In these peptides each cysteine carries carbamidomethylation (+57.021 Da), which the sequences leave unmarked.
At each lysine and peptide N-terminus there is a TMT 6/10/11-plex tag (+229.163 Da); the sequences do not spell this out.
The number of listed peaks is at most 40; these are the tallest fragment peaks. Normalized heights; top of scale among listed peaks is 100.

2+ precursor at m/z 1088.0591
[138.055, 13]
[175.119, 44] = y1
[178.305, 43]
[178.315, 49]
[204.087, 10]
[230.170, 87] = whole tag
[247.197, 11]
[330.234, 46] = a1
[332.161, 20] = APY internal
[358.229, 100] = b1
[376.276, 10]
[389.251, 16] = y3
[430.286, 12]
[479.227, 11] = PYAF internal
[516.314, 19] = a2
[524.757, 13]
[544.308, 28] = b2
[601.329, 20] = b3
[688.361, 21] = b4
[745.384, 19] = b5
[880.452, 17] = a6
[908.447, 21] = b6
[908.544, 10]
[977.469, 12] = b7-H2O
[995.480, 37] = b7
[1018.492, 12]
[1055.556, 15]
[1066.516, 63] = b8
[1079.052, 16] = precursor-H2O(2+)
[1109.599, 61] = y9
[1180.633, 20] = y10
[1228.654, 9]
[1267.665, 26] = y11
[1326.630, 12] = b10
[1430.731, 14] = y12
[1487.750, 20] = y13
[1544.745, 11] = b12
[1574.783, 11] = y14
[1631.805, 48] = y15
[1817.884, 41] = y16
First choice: QWGSGYSAPYAFIETLR [0.99]
PTMs: only the fixed ones
Explained intensity: 80%
Backbone bonds with an ion: 12 of 16
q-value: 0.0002
Measured neutral mass: 2174.104 Da

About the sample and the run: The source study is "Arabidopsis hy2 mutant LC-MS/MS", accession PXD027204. Species sampled: Arabidopsis thaliana. The study asks how the phytochromobilin synthase gene HY2 takes part in the salt stress response of Arabidopsis. Seedlings of wild type (Col-4) and the hy2 mutant were treated with 200 mM NaCl or water (mock) for 5 h. Proteins were compared by TMT6-labelled quantitative proteomics with peptide pre-fractionation. Sample details: strain: Col-4; material: seedlings; genotype: wild type; medium: half-strength Murashige and Skoog, 1% sucrose, agar; fraction: 5. The protein sample was treated with trypsin for digestion. Run on Orbitrap Fusion Lumos, fragmented with HCD.